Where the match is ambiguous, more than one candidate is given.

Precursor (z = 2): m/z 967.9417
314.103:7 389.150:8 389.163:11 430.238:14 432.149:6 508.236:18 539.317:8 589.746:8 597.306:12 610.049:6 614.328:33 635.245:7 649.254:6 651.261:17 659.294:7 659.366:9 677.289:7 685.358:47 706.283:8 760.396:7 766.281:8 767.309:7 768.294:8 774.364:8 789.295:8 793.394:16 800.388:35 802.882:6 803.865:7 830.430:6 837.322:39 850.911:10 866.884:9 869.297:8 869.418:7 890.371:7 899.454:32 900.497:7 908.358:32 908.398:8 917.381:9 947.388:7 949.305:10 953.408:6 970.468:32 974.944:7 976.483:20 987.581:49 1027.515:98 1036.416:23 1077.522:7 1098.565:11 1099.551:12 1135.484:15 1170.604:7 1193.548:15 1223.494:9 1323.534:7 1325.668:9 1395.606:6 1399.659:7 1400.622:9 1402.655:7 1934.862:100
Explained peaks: 430.238 [y4], 614.328 [y6], 685.358 [y7], 800.388 [y8], 899.454 [y9], 1027.515 [y11], 1098.565 [y12], 1399.659 [y15], 866.884 [y17++], 389.163 [b3], 651.261 [b5], 766.281 [b6], 837.322 [b7], 908.358 [b8], 1036.416 [b10], 1135.484 [b11], 597.306 [y6-NH3], 1934.862 [precursor]
Sequences that fit:
- AMWFDDAAGAVDAPSPSAR: very high
PTMs: none | Elemental formula: C84H123N23O28S | Precursor error: +3.1 ppm | Cleavages seen: 12 of 18 | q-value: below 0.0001 | Source protein: NADH-quinone oxidoreductase subunit N (nuoN, A0A0H3CAW8)

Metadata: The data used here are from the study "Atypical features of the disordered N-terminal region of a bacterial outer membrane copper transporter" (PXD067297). Taxon: Caulobacter vibrioides NA1000. Conditions of this sample: strain: NA1000; medium: PYE. The protease here was trypsin. Instrument for these spectra: timsTOF Pro.